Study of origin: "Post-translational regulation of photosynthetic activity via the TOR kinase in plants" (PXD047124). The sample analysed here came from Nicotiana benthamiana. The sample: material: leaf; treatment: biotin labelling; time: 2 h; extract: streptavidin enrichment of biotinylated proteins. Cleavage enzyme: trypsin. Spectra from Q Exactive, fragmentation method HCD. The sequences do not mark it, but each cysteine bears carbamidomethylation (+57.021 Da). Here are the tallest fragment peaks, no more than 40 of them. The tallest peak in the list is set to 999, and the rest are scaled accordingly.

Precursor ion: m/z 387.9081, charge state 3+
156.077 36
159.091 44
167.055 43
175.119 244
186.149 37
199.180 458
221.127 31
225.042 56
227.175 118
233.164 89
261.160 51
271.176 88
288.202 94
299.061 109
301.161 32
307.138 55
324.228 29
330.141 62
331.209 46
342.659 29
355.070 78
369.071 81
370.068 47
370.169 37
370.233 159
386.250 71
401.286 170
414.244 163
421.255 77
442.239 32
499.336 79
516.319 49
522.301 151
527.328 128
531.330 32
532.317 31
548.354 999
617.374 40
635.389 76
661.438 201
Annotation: y1 175.119; y3 421.255; y4 522.301; y5 635.389; b3 301.161; b4 414.244; b5 527.328; y5-H2O 617.374; a4 386.250; a5 499.336
Ranking:
- RSGILLTFVR - 99%
Mods: none; Elemental formula: C53H92N16O13; Calculated mass: 1160.7030 Da; Precursor mass error: -0.4 ppm; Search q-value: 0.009; Observed mass: 1160.702 Da